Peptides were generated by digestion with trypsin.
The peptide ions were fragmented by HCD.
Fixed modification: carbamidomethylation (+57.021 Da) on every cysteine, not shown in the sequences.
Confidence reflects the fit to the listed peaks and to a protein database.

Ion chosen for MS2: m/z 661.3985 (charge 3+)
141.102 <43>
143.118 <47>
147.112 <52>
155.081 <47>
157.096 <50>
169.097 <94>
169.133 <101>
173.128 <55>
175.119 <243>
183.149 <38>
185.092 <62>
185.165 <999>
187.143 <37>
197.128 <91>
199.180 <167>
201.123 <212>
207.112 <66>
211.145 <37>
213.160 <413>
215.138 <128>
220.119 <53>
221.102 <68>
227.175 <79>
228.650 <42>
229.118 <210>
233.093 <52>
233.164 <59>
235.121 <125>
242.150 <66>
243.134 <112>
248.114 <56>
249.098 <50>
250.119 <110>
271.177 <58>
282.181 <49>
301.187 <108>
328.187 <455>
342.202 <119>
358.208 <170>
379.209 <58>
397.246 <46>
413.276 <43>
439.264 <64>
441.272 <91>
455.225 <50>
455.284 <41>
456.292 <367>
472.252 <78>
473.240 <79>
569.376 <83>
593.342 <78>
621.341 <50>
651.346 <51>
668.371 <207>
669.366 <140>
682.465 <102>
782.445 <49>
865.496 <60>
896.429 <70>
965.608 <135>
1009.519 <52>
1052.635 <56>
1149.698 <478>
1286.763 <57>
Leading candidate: LVELLQHPSPSVLIPALR [very strong]
Modified residues: none
Elemental formula: C92H156N24O24
Theoretical neutral mass: 1981.1724 Da
Bonds covered: 11 of 17
Measured neutral mass: 1981.174 Da
Stretches of unproven order: L1-V2, L5-Q6, P10-V12, P15-L17
Assignments:
141.102 → internal PA-28
157.096 → internal PS-28
169.097 → internal PA
175.119 → y1
183.149 → internal IP-28
185.092 → internal PS
185.165 → a2
199.180 → internal LL-28
201.123 → internal VE-28
211.145 → internal IP
213.160 → b2
215.138 → internal EL-28
227.175 → internal LL
228.650 → y4^2
229.118 → internal VE
235.121 → internal HP
242.150 → internal LQ
243.134 → internal EL
271.177 → y2-17
282.181 → internal IPA
342.202 → b3
379.209 → internal LQH
397.246 → internal PSVL
413.276 → internal SVLI
439.264 → y4-17
455.284 → b4
456.292 → y4
569.376 → y5
682.465 → y6
965.608 → y9
1052.635 → y10
1149.698 → y11
1286.763 → y12